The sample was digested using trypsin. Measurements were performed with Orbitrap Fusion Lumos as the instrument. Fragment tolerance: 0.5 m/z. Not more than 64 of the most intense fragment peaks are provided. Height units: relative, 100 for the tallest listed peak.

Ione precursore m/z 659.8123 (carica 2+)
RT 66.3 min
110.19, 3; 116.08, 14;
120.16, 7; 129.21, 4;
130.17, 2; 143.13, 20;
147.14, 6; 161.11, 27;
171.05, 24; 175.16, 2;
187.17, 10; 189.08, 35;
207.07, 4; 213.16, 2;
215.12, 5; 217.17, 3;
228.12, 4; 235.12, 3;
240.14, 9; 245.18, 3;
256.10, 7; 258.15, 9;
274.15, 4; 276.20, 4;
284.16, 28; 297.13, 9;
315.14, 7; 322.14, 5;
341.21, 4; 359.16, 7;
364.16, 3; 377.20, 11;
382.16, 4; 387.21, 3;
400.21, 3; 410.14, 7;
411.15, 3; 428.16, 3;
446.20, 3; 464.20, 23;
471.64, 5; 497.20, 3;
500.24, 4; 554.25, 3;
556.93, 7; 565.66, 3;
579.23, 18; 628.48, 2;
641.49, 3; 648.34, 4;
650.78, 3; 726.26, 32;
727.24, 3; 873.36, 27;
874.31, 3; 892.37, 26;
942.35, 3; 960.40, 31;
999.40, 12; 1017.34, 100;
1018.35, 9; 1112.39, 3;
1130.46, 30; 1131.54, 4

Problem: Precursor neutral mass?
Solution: 1317.610 Da, calculated as (m/z − 1.00728) × 2.

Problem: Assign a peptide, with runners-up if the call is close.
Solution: STLGSFFDSTEK (0.99)

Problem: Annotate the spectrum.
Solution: 1017.34 is y9, 189.08 is b2, 726.26 is y6, 960.40 is y8, 1130.46 is y10, 284.16 is b3-18, 873.36 is y7, 161.11 is a2, 171.05 is b2-18, 464.20 is y4, 579.23 is y5, 999.40 is y9-18, 377.20 is y3, 1018.35 is y9 isotope, 258.15 is y2-18, 120.16 is Imm-F, 147.14 is y1, 274.15 is a3, 341.21 is b4-18, 276.20 is y2, 1131.54 is y10 isotope, 428.16 is b5-18, 727.24 is y6 isotope, 650.78 is precursor-18^2+, 874.31 is y7 isotope